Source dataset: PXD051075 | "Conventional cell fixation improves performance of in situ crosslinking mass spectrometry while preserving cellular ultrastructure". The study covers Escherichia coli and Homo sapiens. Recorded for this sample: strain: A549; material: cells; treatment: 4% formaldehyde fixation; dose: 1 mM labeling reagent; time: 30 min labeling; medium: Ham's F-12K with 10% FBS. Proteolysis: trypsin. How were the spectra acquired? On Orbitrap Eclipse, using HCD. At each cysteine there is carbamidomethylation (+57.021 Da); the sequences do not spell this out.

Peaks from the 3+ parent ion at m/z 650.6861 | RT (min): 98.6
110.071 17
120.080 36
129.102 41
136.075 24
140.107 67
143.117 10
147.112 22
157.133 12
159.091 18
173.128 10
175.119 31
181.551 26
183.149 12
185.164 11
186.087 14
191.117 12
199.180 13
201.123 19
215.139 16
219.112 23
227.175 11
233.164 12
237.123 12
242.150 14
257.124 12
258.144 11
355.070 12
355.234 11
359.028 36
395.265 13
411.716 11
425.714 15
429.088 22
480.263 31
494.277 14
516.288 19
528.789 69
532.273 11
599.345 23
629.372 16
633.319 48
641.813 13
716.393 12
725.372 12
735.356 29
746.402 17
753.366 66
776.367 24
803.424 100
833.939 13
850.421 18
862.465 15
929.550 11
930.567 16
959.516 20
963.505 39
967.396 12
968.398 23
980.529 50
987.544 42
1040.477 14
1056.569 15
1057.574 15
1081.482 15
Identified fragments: 147.112 (y1); 532.273 (y4); 633.319 (y5); 746.402 (y6); 803.424 (y7); 987.544 (y8); 494.277 (y8++); 599.345 (y10++); 716.393 (y12++); 753.366 (b8); 850.421 (b9); 425.714 (b9++); 963.505 (b10); 129.102 (y1-H2O); 258.144 (y2-NH3); 735.356 (b8-H2O); 143.117 (a2); 725.372 (a8); 355.234 (int(LK[+56.0262]G)); 395.265 (int(PLK[+56.0262])); 110.071 (immonium H); 120.080 (immonium F)
Proposed peptide: LGGHGPSFPLK[+56.0262]GITEQQK (90%)
Elemental formula: C88H140N24O26; Precursor mass error: -0.3 ppm; Intensity explained: 42%; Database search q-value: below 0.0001; Protein match: X-ray repair cross-complementing protein 5 (XRCC5, P13010); Position in protein: 185-202; Species: Homo sapiens; Precursor neutral mass: 1949.036 Da; Stretches of unproven order: L1-P6, S7-F8, E15-Q17